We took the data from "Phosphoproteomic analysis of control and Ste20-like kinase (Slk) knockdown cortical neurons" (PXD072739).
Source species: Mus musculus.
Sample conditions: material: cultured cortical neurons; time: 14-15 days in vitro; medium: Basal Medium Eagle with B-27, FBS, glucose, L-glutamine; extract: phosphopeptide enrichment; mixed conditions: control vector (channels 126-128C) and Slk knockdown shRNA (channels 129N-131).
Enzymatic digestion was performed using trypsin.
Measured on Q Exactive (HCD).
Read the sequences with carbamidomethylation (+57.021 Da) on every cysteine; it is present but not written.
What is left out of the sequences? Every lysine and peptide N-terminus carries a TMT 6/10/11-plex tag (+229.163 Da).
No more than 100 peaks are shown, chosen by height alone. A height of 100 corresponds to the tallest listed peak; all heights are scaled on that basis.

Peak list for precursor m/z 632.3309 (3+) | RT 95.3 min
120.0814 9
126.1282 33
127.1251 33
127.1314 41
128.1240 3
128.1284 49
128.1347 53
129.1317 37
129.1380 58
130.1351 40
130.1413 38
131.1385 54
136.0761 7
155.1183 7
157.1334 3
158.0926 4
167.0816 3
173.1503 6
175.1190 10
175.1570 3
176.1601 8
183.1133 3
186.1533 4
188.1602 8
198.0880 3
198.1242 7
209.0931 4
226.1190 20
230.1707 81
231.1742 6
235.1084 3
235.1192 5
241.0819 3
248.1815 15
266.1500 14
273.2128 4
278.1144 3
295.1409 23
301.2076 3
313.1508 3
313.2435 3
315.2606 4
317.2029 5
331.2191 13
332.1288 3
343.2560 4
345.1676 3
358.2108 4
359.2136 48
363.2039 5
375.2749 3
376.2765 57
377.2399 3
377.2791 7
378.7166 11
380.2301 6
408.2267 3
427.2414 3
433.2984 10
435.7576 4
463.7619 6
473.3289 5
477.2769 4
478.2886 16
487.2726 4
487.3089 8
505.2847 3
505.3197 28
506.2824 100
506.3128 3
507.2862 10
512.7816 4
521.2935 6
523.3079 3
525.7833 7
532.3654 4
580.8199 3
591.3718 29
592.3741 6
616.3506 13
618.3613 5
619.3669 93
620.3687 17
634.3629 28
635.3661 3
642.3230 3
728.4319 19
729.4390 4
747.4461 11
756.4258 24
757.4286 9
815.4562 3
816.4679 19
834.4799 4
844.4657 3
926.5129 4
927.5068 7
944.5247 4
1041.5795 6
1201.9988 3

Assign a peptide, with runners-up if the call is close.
{"EFIHPQS[Phospho]IEEK": "confident, 99%"}

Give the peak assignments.
- y_1 +K, 376.2765
- y_2 +E, 505.3197
- y_3 +E, 634.3629
- y_4 +I, 747.4461
- b_1 +E, 359.2136
- b_2 +F, 506.2824
- b_3 +I, 619.3669
- b_4 +H, 756.4258
- b_4²⁺, 378.7166
- b_5²⁺ +P, 427.2414
- y_2-H2O, 487.3089
- y_3-H2O, 616.3506
- y_4-H2O, 729.4390
- y_5-H3PO4, 816.4679
- y_6-H3PO4, 944.5247
- y_7-H3PO4, 1041.5795
- y_7-H3PO4²⁺, 521.2935
- b_7-H3PO4²⁺, 525.7833
- a_1, 331.2191
- a_2, 478.2886
- a_3, 591.3718
- a_4, 728.4319
- internal PQ-CO, 198.1242
- internal PQ, 226.1190
- internal HP, 235.1192
- immonium F, 120.0814
- intact tag, 230.1707
- reporter ion, 126.1282
- reporter ion, 127.1251
- reporter ion, 127.1314
- reporter ion, 128.1240
- reporter ion, 128.1284
- reporter ion, 128.1347
- reporter ion, 129.1317
- reporter ion, 129.1380
- reporter ion, 130.1351
- reporter ion, 130.1413
- reporter ion, 131.1385
- intact tag M+1, 231.1742
- y_1 M+1, 377.2791
- b_2 M+1, 507.2862
- a_3 M+1, 592.3741
- b_3 M+1, 620.3687
- y_3 M+1, 635.3661
- b_4 M+1, 757.4286